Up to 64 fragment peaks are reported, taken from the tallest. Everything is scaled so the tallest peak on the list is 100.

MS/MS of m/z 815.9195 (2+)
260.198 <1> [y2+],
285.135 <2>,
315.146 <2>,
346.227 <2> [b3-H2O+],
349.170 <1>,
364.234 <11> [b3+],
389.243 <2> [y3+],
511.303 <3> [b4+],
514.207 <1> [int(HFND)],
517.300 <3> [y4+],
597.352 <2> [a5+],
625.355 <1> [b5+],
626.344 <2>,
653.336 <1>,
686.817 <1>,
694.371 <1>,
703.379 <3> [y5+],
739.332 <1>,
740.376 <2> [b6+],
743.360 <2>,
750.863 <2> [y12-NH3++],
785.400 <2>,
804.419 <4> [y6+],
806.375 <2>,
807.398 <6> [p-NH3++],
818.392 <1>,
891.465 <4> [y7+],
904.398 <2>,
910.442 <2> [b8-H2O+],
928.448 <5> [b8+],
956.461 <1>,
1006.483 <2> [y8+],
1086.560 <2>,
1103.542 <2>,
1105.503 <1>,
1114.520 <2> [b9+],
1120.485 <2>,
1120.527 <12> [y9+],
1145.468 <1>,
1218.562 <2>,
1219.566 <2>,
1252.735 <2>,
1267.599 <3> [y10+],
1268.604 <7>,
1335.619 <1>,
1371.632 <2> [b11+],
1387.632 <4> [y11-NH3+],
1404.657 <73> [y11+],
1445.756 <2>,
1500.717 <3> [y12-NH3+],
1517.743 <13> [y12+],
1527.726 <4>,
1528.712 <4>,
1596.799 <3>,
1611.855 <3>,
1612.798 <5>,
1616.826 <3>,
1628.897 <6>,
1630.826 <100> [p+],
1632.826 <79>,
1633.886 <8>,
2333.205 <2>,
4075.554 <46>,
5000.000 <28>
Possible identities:
* LIHFNDSTWQELK [99%]
Precursor error: +5.7 ppm
Share of listed intensity explained: 53%
Bonds covered: 11 of 12
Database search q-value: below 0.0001
Measured neutral mass: 1629.824 Da
Order not fixed by the main ion series: L12-K13

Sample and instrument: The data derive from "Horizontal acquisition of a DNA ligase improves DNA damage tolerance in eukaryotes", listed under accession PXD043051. Sample from Adineta vaga. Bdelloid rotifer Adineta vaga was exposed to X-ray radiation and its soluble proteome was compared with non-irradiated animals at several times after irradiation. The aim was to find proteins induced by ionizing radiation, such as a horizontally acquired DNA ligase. Recorded for this sample: material: whole animal soluble protein extract. Proteins were cut into peptides with trypsin. The spectra were recorded on timsTOF Pro.